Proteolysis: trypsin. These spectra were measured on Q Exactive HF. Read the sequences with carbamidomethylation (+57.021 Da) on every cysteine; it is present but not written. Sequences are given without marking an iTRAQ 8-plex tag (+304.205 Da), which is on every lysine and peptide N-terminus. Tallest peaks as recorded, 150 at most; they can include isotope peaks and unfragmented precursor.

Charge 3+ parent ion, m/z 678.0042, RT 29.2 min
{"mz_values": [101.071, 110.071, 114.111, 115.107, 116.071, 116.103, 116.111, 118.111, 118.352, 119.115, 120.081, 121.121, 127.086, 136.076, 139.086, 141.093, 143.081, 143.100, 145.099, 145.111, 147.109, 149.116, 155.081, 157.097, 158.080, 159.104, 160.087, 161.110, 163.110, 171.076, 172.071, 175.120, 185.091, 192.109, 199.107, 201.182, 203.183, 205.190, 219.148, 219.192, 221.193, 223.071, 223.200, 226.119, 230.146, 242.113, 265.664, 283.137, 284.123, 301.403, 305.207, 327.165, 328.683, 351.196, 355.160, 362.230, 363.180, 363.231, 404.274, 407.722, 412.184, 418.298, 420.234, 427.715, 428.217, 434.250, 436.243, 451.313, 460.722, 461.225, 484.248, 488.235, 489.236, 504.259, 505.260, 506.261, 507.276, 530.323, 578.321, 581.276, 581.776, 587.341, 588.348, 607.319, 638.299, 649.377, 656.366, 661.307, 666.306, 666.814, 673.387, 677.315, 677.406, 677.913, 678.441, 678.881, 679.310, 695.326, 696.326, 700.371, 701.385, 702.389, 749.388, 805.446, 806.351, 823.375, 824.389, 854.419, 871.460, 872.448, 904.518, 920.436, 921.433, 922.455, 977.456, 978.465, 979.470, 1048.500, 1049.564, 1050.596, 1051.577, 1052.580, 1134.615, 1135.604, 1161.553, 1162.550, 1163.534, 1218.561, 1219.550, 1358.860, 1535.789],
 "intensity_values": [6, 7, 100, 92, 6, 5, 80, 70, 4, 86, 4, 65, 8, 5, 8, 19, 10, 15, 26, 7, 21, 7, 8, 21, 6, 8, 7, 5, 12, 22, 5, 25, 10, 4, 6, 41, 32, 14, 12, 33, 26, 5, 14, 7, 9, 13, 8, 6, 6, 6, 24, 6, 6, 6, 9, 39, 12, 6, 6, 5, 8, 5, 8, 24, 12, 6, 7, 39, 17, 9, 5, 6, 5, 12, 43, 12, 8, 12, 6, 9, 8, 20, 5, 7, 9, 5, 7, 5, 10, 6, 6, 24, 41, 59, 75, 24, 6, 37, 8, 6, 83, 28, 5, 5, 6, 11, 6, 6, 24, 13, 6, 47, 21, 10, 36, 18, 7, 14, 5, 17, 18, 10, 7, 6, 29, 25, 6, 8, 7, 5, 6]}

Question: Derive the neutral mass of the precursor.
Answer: 2030.991 Da, where the mass equals 3 times (m/z − 1.00728).

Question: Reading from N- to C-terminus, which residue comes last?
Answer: Arginine [R].

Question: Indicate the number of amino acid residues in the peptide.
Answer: Residue count: 18.

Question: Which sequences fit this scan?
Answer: GPAGNP(ox)GP(ox)AGPQGFQGMR, probability 0.90

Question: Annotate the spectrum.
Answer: 101.071 (immonium Q), 114.111 (reporter ion), 115.107 (reporter ion), 116.103 (reporter ion), 116.111 (reporter ion), 118.111 (reporter ion), 119.115 (reporter ion), 121.121 (reporter ion), 175.120 (y1+), 226.119 (PAG internal), 242.113 (GP(ox)A internal), 283.137 (GPQ internal), 284.123 (P(ox)GP(ox) internal), 355.160 (P(ox)GP(ox)A internal), 362.230 (b1+), 363.180 (y3+), 363.231 (b1+ iso1), 412.184 (P(ox)GP(ox)AG internal), 460.722 (y8++), 461.225 (y8++ iso1), 530.323 (b3+), 581.276 (y11++), 581.776 (y11++ iso1), 587.341 (b4+), 588.348 (b4+ iso1), 638.299 (y5+), 666.306 (y13++), 666.814 (y13++ iso1), 673.387 (a5+), 695.326 (y6+), 696.326 (y6+ iso1), 701.385 (b5+), 702.389 (b5+ iso1), 806.351 (y7-NH3+), 823.375 (y7+), 854.419 (b7-NH3+), 871.460 (b7+), 920.436 (y8+), 921.433 (y8+ iso1), 977.456 (y9+), 978.465 (y9+ iso1), 979.470 (y9+ iso2), 1048.500 (y10+), 1161.553 (y11+), 1162.550 (y11+ iso1), 1218.561 (y12+)

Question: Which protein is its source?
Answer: Fibril-forming collagen alpha chain-like (C7M84_006818, A0A423TE44), residues 412 to 429.

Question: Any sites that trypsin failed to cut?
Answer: None present.